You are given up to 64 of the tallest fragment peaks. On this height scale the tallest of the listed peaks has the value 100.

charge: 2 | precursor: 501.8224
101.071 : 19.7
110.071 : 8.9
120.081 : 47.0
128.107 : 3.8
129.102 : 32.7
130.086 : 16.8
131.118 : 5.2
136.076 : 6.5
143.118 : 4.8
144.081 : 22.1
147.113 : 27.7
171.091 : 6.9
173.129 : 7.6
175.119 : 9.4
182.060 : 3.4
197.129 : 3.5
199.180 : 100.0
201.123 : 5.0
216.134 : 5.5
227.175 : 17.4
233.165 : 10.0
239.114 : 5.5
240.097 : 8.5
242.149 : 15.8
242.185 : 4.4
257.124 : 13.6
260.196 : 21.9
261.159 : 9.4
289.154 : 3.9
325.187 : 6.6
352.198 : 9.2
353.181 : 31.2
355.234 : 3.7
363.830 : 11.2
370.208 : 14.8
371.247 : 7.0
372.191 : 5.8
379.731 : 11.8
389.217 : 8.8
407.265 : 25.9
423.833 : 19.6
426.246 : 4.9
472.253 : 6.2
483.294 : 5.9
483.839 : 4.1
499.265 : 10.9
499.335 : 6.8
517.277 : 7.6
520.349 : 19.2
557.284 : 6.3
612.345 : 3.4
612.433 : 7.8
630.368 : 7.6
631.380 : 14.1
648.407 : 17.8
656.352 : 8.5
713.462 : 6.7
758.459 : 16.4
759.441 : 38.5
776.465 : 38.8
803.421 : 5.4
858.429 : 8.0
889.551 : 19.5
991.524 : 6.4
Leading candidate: LLQQLFLK
Assignment confidence: 99%
Modified residues: none; Calculated mass: 1001.6274 Da; Precursor mass error: +2.9 ppm; Share of listed intensity explained: 63%; Bond coverage: 7 of 7; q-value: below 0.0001; Source protein: BRCA2 and CDKN1A-interacting protein (BCCIP, Q9P287); Protein's organism: Homo sapiens; Order not fixed by the main ion series: none
Identified fragments:
101.07  immonium Q
120.08  immonium F
129.10  y1-H2O+
130.09  y1-NH3+
147.11  y1+
199.18  a2+
227.18  b2+
233.17  int LF-CO
242.15  int LQ
242.19  y2-H2O+
257.12  int QQ
260.20  y2+
261.16  int LF
355.23  b3+
370.21  int LQQ
389.22  int QLF
407.27  y3+
483.29  b4+
517.28  int QQLF
520.35  y4+
631.38  y5-NH3+
648.41  y5+
759.44  y6-NH3+
776.47  y6+
889.55  y7+

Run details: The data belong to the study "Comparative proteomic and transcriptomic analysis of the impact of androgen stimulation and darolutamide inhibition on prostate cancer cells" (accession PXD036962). Sample origin: Homo sapiens. Recorded for this sample: strain: VCaP; material: prostate cancer cell line. Protease for the digest: trypsin. Instrument: Q Exactive Plus, HCD.